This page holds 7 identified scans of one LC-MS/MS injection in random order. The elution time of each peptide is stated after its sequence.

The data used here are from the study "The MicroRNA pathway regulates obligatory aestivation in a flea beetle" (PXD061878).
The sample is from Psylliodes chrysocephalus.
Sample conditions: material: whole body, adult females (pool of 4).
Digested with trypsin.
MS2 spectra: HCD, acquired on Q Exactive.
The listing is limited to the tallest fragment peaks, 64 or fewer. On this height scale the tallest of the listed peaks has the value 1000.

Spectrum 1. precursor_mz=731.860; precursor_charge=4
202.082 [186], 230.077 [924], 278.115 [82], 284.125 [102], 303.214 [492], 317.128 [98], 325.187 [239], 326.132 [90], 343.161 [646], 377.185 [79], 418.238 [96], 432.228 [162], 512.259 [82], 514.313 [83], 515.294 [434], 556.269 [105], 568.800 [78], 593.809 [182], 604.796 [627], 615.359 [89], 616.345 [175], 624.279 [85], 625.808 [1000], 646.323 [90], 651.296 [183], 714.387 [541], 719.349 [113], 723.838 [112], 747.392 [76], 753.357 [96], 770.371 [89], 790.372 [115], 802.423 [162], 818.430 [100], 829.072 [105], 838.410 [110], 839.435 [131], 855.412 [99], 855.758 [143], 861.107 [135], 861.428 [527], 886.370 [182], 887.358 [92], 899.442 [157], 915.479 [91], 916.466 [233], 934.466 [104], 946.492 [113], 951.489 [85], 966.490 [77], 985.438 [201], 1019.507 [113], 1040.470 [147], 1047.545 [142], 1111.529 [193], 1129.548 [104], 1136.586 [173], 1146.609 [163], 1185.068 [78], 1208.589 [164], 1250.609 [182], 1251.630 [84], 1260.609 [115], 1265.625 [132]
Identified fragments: b2 230.077, b3 343.161, y22(3+) 861.428, y2 303.214, y4 515.294, internal PVQ 325.187, y7 916.466, a2 202.082, y5 616.345, y6 802.423, y7-NH3 899.442, y10 1260.609, y17(2+) 1019.507, y11(2+) 723.838, y21(3+) 829.072, y19(2+) 1129.548, y19(3+) 753.357, y3 418.238, y22(4+) 646.323, b3-NH3 326.132, y20-NH3(2+) 1185.068
Best candidate: NDLPVQGYHGVQGLWDTQNWTPN[+0.9840]KR
Chance of being right: 0.98
RT (min): 54.8

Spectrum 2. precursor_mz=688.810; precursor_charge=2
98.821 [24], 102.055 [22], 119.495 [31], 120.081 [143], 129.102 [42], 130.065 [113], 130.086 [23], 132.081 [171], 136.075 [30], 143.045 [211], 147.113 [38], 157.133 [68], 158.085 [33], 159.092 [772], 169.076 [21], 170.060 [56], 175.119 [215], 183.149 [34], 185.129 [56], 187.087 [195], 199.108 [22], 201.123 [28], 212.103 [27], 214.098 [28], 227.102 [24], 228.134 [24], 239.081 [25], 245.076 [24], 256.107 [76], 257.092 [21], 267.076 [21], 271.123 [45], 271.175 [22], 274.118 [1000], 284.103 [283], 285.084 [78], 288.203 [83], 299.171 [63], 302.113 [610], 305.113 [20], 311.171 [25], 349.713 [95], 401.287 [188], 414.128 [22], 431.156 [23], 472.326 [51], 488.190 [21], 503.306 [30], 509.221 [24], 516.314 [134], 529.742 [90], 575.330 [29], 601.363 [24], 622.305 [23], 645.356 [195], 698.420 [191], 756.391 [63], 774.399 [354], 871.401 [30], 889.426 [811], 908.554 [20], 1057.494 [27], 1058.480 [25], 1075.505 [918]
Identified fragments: a2 274.118, y8 1075.505, y7 889.426, imm. W 159.092, b2 302.113, y6 774.399, b2-H2O 284.103, y1 175.119, y5 645.356, y3 401.287, y4 516.314, y8-NH3(2+) 529.742, y2 288.203, y6-H2O 756.391, y8-H2O 1057.494, y8-NH3 1058.480, internal DE 245.076, internal WDE 431.156, imm. E 102.055, y2-NH3 271.175, b3 488.190
Best candidate: DWWDEEDLLR
Chance of being right: 0.99
RT (min): 76.8

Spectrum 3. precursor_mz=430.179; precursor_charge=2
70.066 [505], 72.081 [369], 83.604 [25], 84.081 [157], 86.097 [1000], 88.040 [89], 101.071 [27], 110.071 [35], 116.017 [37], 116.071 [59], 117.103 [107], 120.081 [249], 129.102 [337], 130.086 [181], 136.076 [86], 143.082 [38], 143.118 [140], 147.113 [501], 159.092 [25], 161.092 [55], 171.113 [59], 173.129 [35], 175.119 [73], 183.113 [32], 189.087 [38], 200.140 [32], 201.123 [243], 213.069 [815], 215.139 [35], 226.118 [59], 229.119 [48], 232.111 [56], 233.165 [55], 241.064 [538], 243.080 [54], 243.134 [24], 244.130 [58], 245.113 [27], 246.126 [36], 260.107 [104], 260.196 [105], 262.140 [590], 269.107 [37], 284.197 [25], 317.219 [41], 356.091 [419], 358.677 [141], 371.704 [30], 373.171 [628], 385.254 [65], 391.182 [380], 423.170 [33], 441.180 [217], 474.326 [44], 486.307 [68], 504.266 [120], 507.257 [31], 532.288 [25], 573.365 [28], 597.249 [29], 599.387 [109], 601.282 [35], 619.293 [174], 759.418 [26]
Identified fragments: imm. L/I 86.097, a2 213.069, y3-H2O 373.171, y2 262.140, b2 241.064, imm. P 70.066, y1 147.113, b3 356.091, y3 391.182, y1-H2O 129.102, internal DI-CO 201.123, y1-NH3 130.086, y5 619.293, imm. K-NH3 84.081, y6(2+) 358.677, y4 504.266, imm. D 88.040, y2-H2O 244.130, internal DI 229.119, a1 116.017, internal IE-CO 215.139, y5-H2O 601.282, y2-NH3 245.113, internal IE 243.134
Best candidate: C[+39.9949]PDIEDK
Chance of being right: 0.90
RT (min): 28.5

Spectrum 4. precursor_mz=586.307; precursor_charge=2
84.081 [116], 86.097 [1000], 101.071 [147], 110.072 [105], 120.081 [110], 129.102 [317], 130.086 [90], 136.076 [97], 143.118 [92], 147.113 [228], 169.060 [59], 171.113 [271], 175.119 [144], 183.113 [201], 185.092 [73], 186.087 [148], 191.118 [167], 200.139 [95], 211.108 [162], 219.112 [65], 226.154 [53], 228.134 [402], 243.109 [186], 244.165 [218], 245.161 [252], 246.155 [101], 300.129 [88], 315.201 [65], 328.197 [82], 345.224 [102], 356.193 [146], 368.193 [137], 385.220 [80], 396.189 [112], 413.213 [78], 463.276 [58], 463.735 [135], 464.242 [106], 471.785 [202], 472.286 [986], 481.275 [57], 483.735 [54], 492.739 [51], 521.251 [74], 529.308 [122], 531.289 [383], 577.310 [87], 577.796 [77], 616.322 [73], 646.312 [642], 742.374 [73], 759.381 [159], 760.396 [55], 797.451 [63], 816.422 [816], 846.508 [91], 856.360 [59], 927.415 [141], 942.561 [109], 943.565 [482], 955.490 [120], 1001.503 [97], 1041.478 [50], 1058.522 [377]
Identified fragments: imm. L/I 86.097, y8 816.422, y6 646.312, b3 228.134, y5 531.289, y11 1058.522, b2 171.113, internal GGQ 243.109, internal GQ 186.087, imm. Q 101.071, b4 356.193, y1 175.119, y9-H2O(2+) 463.735, b5-NH3 396.189, y3 345.224, y2 246.155, y10 1001.503, a3 200.139, a2 143.118, internal GGQG 300.129, y3-NH3 328.197, a5 385.220, b5 413.213, precursor-NH3(2+) 577.796, y11-NH3(2+) 521.251, y7-NH3 742.374, y10-NH3(2+) 492.739
Best candidate: IGGQGIDGEVAR
Chance of being right: 0.99
RT (min): 21.7

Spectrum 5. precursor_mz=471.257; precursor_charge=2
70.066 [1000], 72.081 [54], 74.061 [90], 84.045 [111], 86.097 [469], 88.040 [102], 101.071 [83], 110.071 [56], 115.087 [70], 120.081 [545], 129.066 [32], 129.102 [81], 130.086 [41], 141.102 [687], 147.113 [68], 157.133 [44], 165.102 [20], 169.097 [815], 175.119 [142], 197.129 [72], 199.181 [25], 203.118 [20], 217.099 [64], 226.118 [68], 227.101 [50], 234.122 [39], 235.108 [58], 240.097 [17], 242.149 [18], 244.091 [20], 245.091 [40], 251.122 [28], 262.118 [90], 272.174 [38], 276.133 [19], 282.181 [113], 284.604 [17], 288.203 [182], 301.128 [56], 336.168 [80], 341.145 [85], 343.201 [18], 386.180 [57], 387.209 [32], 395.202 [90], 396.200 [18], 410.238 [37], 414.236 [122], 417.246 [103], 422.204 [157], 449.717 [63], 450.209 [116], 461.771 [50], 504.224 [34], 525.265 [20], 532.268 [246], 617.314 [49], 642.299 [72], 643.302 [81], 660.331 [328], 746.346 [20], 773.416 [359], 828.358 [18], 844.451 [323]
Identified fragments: imm. P 70.066, b2 169.097, a2 141.102, imm. L/I 86.097, y6 773.416, y5 660.331, y7 844.451, y4 532.268, y2 288.203, y1 175.119, b3 282.181, imm. E-H2O 84.045, y3 417.246, imm. D 88.040, imm. Q 101.071, y5-NH3 643.302, b4 410.238, y6(2+) 387.209, b5 525.265, internal QD 244.091, internal LQ 242.149
Best candidate: PALQDELR
Chance of being right: 0.99
RT (min): 24.8

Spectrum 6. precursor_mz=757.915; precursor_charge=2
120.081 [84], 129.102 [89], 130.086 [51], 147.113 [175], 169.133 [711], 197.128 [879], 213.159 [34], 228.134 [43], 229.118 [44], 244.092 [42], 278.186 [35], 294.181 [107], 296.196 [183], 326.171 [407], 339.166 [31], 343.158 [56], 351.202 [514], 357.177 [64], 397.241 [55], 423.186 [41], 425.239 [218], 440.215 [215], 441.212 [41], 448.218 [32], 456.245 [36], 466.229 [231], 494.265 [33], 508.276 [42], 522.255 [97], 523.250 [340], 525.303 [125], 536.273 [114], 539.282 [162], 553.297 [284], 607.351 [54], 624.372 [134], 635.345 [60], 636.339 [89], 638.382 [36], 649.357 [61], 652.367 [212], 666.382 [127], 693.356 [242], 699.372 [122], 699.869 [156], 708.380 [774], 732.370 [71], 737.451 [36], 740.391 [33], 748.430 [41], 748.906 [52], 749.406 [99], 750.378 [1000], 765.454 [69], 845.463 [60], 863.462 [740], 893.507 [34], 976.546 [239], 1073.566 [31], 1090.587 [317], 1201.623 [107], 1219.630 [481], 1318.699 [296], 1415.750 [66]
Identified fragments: y8 750.378, b2 197.128, y14(2+) 708.380, y9 863.462, a2 169.133, y3 351.202, y12 1219.630, internal PVE 326.171, y5 523.250, y11 1090.587, y13 1318.699, internal PVENL 553.297, y7 693.356, y10 976.546, y4 466.229, b4 425.239, internal PVEN 440.215, b6 652.367, b3 296.196, y1 147.113, b5 539.282, y14-NH3(2+) 699.869, a6 624.372, internal PVENLL 666.382, y14-H2O(2+) 699.372, y12-H2O 1201.623, y2 294.181, precursor-NH3(2+) 749.406, b5-NH3 522.255, y1-H2O 129.102, y6 636.339, imm. F 120.081, b7 765.454, y14 1415.750, internal ENL 357.177, b6-NH3 635.345, precursor-H2O(2+) 748.906, y1-NH3 130.086, internal VE 229.118, internal NL 228.134, internal EN 244.092, b7-NH3 748.430, a7 737.451, internal VENL 456.245, b3-H2O 278.186, y4-H2O 448.218, internal ENL-H2O 339.166, y11-NH3 1073.566
Best candidate: VPVENLLGGLGN[+0.9840]GFK
Chance of being right: 0.99
RT (min): 69.4

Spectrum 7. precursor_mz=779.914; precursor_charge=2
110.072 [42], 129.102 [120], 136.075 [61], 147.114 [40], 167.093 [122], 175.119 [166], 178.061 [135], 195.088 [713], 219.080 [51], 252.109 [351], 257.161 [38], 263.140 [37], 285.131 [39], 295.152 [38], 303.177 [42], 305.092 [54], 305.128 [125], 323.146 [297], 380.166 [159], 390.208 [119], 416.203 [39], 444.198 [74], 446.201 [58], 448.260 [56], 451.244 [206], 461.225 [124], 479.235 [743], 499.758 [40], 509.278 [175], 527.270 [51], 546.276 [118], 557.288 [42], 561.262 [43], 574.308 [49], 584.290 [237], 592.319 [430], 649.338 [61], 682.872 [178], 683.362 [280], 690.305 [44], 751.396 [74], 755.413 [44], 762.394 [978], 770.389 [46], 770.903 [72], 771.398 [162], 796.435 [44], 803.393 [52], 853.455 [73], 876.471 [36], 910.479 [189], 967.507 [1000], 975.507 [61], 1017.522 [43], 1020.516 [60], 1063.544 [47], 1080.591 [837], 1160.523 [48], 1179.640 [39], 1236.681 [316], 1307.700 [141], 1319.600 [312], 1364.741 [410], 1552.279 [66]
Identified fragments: y11 967.507, y12 1080.591, b6 479.235, b2 195.088, b7 592.319, y16 1364.741, b3 252.109, y14 1236.681, b4 323.146, y7 683.362, y6 584.290, a6 451.244, y10 910.479, y16(2+) 682.872, y1 175.119, precursor-NH3(2+) 771.398, b5 380.166, y15 1307.700, b6-H2O 461.225, a2 167.093, y4 390.208, y17(2+) 751.396, y9 853.455, precursor-H2O(2+) 770.903, b8 649.338, y5 527.270, b7-H2O 574.308, y8 796.435, imm. H 110.072, y13 1179.640, a4 295.152, b11 876.471
Best candidate: GHGAGVIGGGIVGHGSAR
Chance of being right: 0.99
RT (min): 18.5